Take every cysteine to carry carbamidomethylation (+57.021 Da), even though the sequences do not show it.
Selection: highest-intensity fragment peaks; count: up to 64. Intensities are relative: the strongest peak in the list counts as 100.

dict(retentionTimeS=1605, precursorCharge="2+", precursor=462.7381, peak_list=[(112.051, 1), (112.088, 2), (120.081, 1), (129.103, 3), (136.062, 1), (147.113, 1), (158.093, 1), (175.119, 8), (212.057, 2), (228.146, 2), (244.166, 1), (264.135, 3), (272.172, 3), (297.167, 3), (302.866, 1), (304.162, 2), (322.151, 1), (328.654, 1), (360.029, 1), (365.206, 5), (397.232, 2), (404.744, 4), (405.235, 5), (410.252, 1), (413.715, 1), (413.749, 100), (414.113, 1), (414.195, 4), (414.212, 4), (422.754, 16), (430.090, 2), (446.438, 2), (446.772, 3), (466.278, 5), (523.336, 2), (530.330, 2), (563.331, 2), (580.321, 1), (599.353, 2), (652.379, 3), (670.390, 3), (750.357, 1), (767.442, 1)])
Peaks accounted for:
- 413.749: prec-H3PO4++
- 175.119: y1
- 652.379: b6-H3PO4
- 670.390: y6-H3PO4
- 297.167: b3-H3PO4
- 530.330: y4
- 599.353: y5-H3PO4
- 228.146: b2
- 523.336: b5-H3PO4
- 304.162: y2
- 112.088: immonium R-NH3
- 410.252: b4-H3PO4
- 158.093: y1-NH3
- 750.357: b6
Likeliest peptide: RAS(ph)LLER, probability 99%
Chemical formula: C35H66N13O14P | Mass error: +2.9 ppm | Explained intensity: 61% | Bonds covered: 4 of 6 | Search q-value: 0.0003 | Protein's organism: Homo sapiens | Measured neutral mass: 923.462 Da | Residues whose order the peaks leave open: R1-A2

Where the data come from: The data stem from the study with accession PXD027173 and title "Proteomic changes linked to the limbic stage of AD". The sample derives from Homo sapiens. Sample conditions: material: brain tissue, entorhinal cortex; clinical group: Alzheimer's disease (Braak stage III-IV); extract: Fe(III)-IMAC phosphopeptide enrichment. For digestion, trypsin was used. Run on Q Exactive HF, fragmented with HCD.